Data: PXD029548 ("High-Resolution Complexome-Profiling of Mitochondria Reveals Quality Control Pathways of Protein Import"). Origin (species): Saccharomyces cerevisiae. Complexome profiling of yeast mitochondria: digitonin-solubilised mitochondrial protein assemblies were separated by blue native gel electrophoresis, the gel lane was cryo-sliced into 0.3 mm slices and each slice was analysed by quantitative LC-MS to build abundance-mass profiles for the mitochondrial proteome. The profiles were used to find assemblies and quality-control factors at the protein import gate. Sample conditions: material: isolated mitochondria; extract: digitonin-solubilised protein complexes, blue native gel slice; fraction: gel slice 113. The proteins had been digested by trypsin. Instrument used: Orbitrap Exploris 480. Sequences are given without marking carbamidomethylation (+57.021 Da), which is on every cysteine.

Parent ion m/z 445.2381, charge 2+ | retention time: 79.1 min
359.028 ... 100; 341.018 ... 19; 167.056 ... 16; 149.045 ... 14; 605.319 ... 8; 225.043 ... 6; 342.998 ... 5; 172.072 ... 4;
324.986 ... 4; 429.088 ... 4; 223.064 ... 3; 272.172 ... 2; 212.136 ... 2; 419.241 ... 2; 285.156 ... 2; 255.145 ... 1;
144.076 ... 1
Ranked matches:
1. NGIWFPR, 0.90
Chemical formula: C43H60N12O9
Calculated mass: 888.4606 Da
Precursor error: +1.2 ppm
Share of listed intensity explained: 10%
Protein's organism: Saccharomyces cerevisiae
Precursor neutral mass: 888.462 Da
Identified fragments: y2 (272.172), y3 (419.241), y4 (605.319), b2 (172.072), b3 (285.156), y2-NH3 (255.145), a2 (144.076)